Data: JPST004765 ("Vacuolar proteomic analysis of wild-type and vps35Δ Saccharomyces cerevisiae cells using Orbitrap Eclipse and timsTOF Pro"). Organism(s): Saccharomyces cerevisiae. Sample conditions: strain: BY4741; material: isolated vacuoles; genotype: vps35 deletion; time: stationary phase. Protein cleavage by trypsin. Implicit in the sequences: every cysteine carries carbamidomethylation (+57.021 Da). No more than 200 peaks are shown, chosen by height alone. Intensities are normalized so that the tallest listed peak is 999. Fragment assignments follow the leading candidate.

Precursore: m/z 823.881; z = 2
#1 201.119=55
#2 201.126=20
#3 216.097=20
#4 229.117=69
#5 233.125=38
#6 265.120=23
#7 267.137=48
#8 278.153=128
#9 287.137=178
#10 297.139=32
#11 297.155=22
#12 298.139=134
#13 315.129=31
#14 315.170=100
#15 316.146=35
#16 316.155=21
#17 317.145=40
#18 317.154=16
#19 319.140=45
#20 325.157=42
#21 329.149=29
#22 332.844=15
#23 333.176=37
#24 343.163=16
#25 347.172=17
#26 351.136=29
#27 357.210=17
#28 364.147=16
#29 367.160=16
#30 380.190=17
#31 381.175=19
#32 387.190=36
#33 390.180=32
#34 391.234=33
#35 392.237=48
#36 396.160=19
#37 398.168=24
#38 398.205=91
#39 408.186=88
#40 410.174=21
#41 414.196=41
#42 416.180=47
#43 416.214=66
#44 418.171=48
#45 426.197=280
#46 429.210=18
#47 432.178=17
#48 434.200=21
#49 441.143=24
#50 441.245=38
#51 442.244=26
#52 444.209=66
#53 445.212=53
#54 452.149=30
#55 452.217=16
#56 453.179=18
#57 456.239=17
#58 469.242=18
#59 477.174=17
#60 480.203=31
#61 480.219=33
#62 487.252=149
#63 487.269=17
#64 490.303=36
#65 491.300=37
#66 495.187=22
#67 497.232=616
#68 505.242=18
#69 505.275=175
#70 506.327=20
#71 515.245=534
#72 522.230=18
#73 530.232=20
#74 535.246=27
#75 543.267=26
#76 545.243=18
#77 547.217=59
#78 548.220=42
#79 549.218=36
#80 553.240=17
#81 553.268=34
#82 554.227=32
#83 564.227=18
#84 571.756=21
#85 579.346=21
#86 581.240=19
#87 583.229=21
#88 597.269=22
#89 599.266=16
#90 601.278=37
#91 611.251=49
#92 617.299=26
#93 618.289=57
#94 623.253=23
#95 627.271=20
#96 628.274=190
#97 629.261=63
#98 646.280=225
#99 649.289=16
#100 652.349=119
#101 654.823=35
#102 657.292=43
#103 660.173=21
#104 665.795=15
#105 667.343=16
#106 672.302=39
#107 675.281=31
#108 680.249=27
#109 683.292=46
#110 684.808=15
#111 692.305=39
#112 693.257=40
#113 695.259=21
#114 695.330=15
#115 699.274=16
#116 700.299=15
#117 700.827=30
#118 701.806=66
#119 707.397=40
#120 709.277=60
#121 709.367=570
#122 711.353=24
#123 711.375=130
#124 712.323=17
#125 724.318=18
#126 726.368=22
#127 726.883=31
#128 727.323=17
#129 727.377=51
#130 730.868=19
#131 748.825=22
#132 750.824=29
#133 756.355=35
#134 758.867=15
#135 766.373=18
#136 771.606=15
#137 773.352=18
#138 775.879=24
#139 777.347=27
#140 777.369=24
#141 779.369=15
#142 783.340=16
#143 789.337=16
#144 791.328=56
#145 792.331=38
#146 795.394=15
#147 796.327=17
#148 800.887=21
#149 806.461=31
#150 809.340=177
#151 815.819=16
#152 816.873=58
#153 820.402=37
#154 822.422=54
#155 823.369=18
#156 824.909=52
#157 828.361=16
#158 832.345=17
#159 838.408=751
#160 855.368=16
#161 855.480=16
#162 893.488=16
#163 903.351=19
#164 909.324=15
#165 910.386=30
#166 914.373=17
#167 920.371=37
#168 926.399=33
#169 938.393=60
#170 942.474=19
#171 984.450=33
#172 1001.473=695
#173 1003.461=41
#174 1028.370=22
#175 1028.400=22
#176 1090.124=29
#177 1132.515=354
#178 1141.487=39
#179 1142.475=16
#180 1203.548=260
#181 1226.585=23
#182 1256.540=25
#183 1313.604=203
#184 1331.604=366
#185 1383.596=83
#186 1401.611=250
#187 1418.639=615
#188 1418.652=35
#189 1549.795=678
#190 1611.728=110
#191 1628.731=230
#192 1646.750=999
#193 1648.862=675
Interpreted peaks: 201.12 is a2, 216.10 is int(SQ), 229.12 is b2, 278.15 is y2, 287.14 is int(SQA), 297.16 is int(VSQ-H2O), 298.14 is b3-H2O, 315.17 is int(VSQ), 316.15 is b3, 317.15 is b3 13C, 319.14 is int(GFN), 391.23 is y3, 416.21 is a4, 418.17 is int(SQAM), 426.20 is b4-H2O, 444.21 is b4, 487.25 is a5, 487.27 is y4-H2O, 495.19 is int(AMYE), 497.23 is b5-H2O, 505.28 is y4, 515.25 is b5, 618.29 is a6, 628.27 is b6-H2O, 629.26 is b6-NH3, 646.28 is b6, 652.35 is y5, 657.29 is y11-H2O^2+, 700.83 is y12-H2O^2+, 709.37 is y6, 791.33 is b7-H2O, 792.33 is b7-H2O 13C, 809.34 is b7, 820.40 is y7-H2O, 838.41 is y7, 910.39 is a8, 920.37 is b8-H2O, 938.39 is b8, 984.45 is y8-NH3, 1001.47 is y8, 1132.52 is y9, 1142.48 is b10, 1203.55 is y10, 1256.54 is b11, 1313.60 is y11-H2O, 1331.60 is y11, 1401.61 is y12-NH3, 1418.64 is y12, 1646.75 is p
Proposed peptide: EVSQAMYEGFNLMK, secure
Monoisotopic mass: 1645.7480 Da
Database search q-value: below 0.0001
Species: Saccharomyces cerevisiae
Observed mass: 1645.747 Da
Order not shown by the fragments: E1-V2, M13-K14